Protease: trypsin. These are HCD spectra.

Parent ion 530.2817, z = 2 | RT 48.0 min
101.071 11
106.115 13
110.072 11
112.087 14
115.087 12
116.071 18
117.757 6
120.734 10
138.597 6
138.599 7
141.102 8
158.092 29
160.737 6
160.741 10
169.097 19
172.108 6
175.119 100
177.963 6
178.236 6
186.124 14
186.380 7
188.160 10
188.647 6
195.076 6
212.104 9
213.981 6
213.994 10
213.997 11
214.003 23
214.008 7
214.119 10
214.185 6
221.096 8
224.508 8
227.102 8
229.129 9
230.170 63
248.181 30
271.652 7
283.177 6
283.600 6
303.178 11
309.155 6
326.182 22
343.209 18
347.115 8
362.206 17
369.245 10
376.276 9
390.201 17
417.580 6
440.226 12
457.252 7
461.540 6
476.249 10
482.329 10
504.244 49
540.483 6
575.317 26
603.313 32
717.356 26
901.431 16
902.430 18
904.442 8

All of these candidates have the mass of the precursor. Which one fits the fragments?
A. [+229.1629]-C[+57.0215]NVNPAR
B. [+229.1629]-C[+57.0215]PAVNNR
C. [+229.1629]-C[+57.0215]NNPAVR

A, that is, [+229.1629]-C[+57.0215]NVNPAR. Matched b and y ions by option: 8 for A, 2 for B and 3 for C.

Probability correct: 0.90
Annotated peaks:
mz,ion
112.087,imm(R-NH3)
141.102,internal PA-CO
158.092,y1-NH3+
169.097,internal PA
175.119,y1+
186.124,internal NV-CO
212.104,internal NP
214.119,internal NV
229.129,y4++
230.170,tag ion
326.182,y3-NH3+
343.209,y3+
362.206,a1+
390.201,b1+
440.226,y4-NH3+
457.252,y4+
476.249,a2+
504.244,b2+
575.317,a3+
603.313,b3+
717.356,b4+